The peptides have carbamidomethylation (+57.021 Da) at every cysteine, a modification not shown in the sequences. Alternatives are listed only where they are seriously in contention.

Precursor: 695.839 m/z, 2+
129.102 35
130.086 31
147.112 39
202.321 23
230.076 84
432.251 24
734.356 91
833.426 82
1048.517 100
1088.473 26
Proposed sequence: NDLSQVCAAGSIR
Estimated probability: 90%
Molecular formula: C55H95N19O21S; Bonds covered: 5 of 12; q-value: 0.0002; Order not shown by the fragments: N1-D2, S4-Q5, C7-A9, G10-R13
Marked peaks:
y4: 432.251
y7: 734.356
y8: 833.426
y10: 1048.517
b2: 230.076

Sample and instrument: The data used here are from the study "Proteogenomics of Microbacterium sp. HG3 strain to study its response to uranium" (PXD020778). Sample origin: Microbacterium sp. Recorded for this sample: strain: HG3. Proteins were cut into peptides with trypsin. Instrument = Q Exactive HF.